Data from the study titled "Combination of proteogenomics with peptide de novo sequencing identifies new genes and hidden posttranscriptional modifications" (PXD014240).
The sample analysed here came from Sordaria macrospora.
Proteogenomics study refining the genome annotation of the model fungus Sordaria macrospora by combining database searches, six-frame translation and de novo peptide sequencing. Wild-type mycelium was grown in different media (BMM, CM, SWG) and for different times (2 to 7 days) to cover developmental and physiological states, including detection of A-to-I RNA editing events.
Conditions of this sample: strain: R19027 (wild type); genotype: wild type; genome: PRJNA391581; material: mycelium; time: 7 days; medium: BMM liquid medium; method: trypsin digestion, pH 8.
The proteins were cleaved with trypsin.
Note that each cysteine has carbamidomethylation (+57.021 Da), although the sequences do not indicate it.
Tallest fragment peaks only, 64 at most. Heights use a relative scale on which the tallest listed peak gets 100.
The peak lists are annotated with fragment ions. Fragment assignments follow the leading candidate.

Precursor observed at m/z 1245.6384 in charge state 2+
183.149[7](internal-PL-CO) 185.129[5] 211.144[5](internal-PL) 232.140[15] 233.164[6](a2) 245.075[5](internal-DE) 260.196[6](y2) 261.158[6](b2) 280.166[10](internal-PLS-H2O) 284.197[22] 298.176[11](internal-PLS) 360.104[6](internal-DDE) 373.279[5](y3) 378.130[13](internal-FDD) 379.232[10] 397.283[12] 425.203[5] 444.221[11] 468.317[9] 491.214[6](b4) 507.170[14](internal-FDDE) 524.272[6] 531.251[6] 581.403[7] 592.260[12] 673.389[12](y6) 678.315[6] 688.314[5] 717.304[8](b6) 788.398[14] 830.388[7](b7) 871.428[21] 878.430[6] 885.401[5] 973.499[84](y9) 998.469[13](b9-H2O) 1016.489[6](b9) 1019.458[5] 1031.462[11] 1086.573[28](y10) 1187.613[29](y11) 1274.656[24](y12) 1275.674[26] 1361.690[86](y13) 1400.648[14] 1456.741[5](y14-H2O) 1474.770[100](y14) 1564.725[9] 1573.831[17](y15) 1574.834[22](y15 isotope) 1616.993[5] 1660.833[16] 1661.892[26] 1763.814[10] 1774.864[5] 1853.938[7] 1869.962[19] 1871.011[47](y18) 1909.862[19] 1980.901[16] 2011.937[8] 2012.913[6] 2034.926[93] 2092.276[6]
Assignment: IFDDEPLSVLSSTIGQDNGEILK [almost certain, 99%]
Chemical formula: C109H176N26O40
Theoretical neutral mass: 2489.2537 Da
Explained intensity: 55%
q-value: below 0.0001
From protein: V-type proton ATPase subunit C (SMACR_08457, A0A8S8ZI23)
Protein positions: 16-38
Neutral mass: 2489.262 Da
Order not fixed by the main ion series: I1-F2, G15-D17, N18-E20, L22-K23